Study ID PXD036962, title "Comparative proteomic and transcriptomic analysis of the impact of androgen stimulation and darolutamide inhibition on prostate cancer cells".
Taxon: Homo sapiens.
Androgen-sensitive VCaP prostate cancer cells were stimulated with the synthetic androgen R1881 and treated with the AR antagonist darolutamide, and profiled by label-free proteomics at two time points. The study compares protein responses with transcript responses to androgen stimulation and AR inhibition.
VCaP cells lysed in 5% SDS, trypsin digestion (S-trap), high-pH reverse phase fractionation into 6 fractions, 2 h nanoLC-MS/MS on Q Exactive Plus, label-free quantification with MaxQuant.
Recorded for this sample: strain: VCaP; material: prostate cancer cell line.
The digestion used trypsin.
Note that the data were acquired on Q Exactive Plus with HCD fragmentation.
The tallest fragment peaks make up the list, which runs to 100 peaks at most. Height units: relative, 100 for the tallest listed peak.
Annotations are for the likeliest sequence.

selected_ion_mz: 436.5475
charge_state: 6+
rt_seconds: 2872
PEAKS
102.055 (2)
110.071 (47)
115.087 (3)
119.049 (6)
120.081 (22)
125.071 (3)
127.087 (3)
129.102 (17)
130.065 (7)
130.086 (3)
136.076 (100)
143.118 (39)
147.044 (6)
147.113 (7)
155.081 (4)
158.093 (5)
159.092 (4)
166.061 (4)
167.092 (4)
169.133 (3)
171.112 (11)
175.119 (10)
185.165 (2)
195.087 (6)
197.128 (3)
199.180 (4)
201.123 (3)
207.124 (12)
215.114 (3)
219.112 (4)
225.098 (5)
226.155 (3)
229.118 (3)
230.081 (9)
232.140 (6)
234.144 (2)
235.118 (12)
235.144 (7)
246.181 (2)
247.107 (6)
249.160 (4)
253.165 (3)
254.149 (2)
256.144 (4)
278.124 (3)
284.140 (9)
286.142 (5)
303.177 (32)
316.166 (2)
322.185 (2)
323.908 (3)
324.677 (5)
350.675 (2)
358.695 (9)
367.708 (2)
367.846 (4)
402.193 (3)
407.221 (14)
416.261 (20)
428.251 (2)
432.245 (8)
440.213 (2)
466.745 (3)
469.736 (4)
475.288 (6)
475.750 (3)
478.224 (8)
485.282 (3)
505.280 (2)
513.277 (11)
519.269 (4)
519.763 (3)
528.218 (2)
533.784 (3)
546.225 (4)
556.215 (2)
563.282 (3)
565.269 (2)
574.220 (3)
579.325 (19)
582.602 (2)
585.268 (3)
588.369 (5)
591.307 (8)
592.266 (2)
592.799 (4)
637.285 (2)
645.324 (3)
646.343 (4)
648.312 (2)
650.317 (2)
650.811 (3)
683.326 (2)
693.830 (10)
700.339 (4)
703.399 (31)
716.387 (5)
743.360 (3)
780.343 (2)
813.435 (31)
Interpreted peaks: {"y1 +R": 175.119, "y2 +G": 232.140, "y3 +A": 303.177, "y4 +L": 416.261, "y5 +Y": 579.325, "y6 +H": 716.387, "y6++": 358.695, "y7 +P": 813.435, "y7++": 407.221, "y8++ +H": 475.750, "y9++ +S": 519.269, "y10++ +F": 592.799, "y11++ +D": 650.317, "y12++ +S": 693.830, "y13++ +V": 743.360, "b10++": 565.269, "y1-NH3": 158.093, "y2-NH3": 215.114, "a2": 235.144, "internal-GH-CO": 167.092, "internal-GH": 195.087, "internal-HP-CO": 207.124, "internal-SH": 225.098, "internal-KP": 226.155, "internal-HP": 235.118, "internal-PW-CO": 256.144, "internal-PW": 284.140, "internal-PWVSD": 585.268, "imm. H": 110.071, "imm. F": 120.081, "imm. Y": 136.076, "imm. W": 159.092}
Likeliest peptide: VYM(+15.99)GHGGKPWVSDFSHPHYLAGR
ID confidence: 99%
Could also be: none
Formula: C120H168N34O31S
Calculated monoisotopic mass: 2613.2335 Da
Mass error: +3.0 ppm
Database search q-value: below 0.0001
Source protein: Cytosolic non-specific dipeptidase (CNDP2, Q96KP4)
Residues: 376-398
Residues whose order the peaks leave open: V1-W10